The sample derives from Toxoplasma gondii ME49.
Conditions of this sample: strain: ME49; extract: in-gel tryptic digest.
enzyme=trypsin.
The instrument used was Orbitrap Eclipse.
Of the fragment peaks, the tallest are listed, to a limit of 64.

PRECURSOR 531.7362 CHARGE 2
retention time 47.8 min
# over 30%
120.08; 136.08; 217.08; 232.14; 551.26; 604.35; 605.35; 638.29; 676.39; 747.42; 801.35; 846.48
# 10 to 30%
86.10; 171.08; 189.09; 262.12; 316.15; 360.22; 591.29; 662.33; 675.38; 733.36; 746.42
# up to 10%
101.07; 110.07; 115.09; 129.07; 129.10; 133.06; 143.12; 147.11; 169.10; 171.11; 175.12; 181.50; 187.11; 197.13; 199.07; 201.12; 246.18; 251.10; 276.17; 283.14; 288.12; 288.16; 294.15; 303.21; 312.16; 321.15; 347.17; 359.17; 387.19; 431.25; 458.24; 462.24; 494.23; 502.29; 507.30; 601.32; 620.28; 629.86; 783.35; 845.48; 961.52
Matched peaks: {"y(1)": 175.12, "y(2)": 232.14, "y(3)": 347.17, "y(4)": 494.23, "y(5)": 551.26, "y(6)": 638.29, "y(7)": 801.35, "b(3)": 262.12, "y(6)-H2O": 620.28, "y(7)-H2O": 783.35, "imm(F)": 120.08, "imm(Y)": 136.08}
Peptide call: GGFYSGFDGR - secure
Formula: C48H63N13O15 | Calculated monoisotopic mass: 1061.4567 Da | Precursor mass error: +1.1 ppm | Matched intensity: 39% | Precursor neutral mass: 1061.458 Da | Stretches of unproven order: G1-F3